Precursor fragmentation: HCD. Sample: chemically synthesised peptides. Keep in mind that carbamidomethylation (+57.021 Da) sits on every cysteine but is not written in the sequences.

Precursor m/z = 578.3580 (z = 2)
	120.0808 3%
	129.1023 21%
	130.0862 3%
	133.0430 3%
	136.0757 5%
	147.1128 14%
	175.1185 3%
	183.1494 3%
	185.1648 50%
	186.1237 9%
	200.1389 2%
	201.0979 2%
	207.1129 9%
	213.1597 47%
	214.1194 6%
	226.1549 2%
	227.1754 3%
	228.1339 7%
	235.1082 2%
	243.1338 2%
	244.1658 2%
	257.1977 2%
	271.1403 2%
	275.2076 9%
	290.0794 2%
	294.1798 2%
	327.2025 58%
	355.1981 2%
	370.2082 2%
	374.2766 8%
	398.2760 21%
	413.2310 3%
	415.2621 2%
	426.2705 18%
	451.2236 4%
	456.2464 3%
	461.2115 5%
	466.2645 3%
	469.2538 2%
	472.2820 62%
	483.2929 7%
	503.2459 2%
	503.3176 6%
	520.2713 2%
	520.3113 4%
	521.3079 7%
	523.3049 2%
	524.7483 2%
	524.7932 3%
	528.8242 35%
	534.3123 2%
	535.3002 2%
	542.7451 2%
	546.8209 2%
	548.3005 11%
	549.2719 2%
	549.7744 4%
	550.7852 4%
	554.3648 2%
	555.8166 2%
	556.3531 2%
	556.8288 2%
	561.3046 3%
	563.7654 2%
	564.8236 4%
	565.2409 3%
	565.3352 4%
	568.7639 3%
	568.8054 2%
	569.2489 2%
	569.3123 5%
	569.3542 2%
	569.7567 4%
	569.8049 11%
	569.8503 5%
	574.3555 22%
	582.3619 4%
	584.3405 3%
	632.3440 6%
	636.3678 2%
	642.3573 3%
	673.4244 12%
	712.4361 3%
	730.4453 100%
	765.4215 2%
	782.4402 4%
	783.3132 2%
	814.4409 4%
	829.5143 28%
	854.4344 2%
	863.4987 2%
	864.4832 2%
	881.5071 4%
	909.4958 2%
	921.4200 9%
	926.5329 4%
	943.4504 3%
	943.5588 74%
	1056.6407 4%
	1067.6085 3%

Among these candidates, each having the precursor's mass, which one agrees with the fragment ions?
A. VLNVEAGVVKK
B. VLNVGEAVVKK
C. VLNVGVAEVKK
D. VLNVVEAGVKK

VLNVGVAEVKK, labeled C. The number of matched b and y ions is 15 for A, 17 for B, 20 for C and 15 for D.

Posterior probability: 0.99
Assignments: 129.10 y1-H2O, 130.09 y1-NH3, 147.11 y1, 185.16 a2, 186.12 internal NV-CO, 200.14 internal LN-CO, 213.16 b2, 214.12 internal NV, 228.13 internal LN, 257.20 y2-H2O, 271.14 internal NVG, 275.21 y2, 327.20 b3, 370.21 internal NVGV, 374.28 y3, 398.28 a4, 415.26 y8++, 426.27 b4, 466.26 b5-NH3, 472.28 y9++, 483.29 b5, 503.32 y4, 520.31 y10-NH3++, 528.82 y10++, 554.36 a6, 565.34 b6-NH3, 569.35 prec-H2O++, 569.85 prec-NH3++, 574.36 y5, 582.36 b6, 636.37 b7-NH3, 673.42 y6, 712.44 y7-H2O, 730.45 y7, 782.44 b8, 829.51 y8, 863.50 b9-H2O, 864.48 b9-NH3, 881.51 b9, 926.53 y9-NH3, 943.56 y9, 1056.64 y10